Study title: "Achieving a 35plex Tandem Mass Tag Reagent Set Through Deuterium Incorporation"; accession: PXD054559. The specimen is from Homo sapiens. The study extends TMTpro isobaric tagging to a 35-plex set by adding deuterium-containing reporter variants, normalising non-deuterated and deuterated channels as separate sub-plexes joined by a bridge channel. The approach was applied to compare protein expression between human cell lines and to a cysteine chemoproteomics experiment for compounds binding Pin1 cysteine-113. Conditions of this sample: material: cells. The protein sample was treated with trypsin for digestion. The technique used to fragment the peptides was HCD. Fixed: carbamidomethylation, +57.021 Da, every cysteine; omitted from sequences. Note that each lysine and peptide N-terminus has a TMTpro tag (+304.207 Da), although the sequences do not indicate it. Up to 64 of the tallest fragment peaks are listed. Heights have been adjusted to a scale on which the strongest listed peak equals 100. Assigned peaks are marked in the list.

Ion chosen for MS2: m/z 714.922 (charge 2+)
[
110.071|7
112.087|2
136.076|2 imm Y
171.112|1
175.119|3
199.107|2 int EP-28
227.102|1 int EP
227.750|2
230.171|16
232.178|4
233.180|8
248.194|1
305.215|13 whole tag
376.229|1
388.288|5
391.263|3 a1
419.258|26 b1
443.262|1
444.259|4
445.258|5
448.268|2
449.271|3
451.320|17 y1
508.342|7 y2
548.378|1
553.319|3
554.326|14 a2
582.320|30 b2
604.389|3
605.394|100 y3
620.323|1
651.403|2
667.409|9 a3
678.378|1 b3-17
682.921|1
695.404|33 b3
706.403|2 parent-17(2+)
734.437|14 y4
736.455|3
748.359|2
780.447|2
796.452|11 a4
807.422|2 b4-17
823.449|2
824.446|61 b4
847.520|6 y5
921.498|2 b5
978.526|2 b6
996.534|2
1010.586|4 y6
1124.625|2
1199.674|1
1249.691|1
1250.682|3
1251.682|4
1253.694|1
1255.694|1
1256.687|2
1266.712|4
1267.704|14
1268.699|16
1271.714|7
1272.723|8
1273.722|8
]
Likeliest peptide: NYLEPGK [0.99]
Mods: only the fixed ones
Formula: C53[13C]14H107N11[15N]4O18
Share of listed intensity explained: 69%
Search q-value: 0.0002
Neutral mass: 1427.829 Da